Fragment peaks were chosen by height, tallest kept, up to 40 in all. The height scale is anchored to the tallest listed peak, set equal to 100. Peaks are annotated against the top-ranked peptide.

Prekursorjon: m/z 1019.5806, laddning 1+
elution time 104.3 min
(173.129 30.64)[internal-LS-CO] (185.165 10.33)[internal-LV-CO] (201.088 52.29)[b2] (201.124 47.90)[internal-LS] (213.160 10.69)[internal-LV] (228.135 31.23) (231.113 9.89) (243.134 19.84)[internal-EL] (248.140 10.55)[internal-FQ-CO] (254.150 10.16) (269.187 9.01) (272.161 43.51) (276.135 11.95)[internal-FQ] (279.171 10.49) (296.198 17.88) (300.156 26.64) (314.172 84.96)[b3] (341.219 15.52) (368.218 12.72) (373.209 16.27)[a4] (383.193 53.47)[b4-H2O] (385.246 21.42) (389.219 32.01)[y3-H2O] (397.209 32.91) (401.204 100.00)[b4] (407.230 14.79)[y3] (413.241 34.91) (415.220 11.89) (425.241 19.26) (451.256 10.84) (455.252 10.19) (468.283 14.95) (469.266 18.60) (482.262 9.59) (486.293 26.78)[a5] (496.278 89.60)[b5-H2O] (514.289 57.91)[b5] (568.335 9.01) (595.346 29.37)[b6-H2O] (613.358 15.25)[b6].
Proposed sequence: AELSLVFQL
Match confidence: 0.55
Other contenders: TVAELVQFL (0.35)
The evidence is split between these peptides.

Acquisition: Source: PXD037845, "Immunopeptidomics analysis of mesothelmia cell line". Organism(s): Homo sapiens. Protease: none. What were the spectra measured on? Orbitrap Fusion.